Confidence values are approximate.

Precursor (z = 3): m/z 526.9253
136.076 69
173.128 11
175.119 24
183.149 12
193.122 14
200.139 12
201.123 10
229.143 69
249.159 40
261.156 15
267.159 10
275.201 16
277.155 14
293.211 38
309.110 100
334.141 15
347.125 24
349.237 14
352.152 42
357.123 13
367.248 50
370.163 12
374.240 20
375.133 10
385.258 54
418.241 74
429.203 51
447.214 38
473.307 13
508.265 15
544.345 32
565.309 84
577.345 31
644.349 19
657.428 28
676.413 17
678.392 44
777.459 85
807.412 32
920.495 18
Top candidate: EMNYYTVLFGVSR
Estimated confidence: very strong, 99%
Modified residues: none
Formula: C72H107N17O21S
Theoretical neutral mass: 1577.7548 Da
Error: -0.5 ppm
Matched intensity: 31%
Backbone bonds with an ion: 6 of 12
Precursor neutral mass: 1577.754 Da
Order not shown by the fragments: E1-N3, Y4-T6, G10-S12
Peak labels: 136.08 -> Imm-Y, 175.12 -> y1, 357.12 -> b3-H2O, 375.13 -> b3, 418.24 -> y4, 565.31 -> y5, 678.39 -> y6, 777.46 -> y7

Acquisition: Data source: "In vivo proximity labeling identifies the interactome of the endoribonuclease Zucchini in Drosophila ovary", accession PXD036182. The material is from Drosophila melanogaster. Sample conditions: material: ovary; genotype: transgenic Zucchini-TurboID; treatment: bait: Zucchini-TurboID; extract: streptavidin-enriched biotinylated peptides. Digestion of the proteins employed trypsin. MS instrument: Orbitrap Eclipse | fragmentation: HCD.